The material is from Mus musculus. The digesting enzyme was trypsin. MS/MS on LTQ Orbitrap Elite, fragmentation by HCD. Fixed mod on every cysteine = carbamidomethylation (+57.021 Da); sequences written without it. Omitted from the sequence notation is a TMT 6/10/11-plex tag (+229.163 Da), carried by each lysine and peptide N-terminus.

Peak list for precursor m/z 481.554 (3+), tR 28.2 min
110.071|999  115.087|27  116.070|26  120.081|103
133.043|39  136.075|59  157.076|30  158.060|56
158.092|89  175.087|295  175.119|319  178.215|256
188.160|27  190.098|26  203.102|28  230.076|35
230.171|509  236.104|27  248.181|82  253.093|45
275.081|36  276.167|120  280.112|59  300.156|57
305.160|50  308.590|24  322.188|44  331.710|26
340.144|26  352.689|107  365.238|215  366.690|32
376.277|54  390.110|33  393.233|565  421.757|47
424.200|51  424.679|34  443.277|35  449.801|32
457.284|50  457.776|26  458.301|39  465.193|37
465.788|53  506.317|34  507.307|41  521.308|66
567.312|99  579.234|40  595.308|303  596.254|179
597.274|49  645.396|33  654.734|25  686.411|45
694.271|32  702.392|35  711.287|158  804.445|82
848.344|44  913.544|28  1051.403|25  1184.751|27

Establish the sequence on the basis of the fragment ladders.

For the precursor at m/z 481.554 in charge state 3+, the neutral mass is 1441.640 Da.

The y ladder begins at 19.018 (water plus a proton) and is read from the C-terminus:
y1 175.119: +156.101 = R
y2 322.188: +147.069 = F
y4 596.254: +274.066 = maybe C(+57.02) + N; order not shown
y5 711.287: +115.033 = D
y6 848.344: +137.057 = H
Gap from the last y ion to MH+: 594.30 = a gap, left open

b series read N-terminus first; origin at a proton (1.007):
b1 393.233: +392.226 = Y with the terminal +229.16
b ion 595.308: +202.075 = maybe A + M, or D + S; order not shown

Result: Y[202.075 Da]HD[274.066 Da]FR, incomplete where a mass is shown.

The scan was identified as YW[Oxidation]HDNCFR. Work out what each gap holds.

202.075 = W[Oxidation] (calculated 202.074)
274.066 = NC[Carbamidomethyl] (calculated 274.074)
Whole peptide: calculated 1441.640 Da, measured 1441.640.

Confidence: fairly confident, 90%
Labelled peaks:
110.071	imm H
120.081	imm F
133.043	imm C(cam)
136.075	imm Y
158.092	y1-NH3
175.119	y1
230.076	DN internal
230.171	tag ion
253.093	HD internal
275.081	NC internal
305.160	y2-NH3
322.188	y2
365.238	a1
366.690	b3++
390.110	DNC internal
393.233	b1
424.200	b4++
424.679	y6++
465.193	y3-NH3
567.312	a2
579.234	y4-NH3
595.308	b2
596.254	y4
711.287	y5
848.344	y6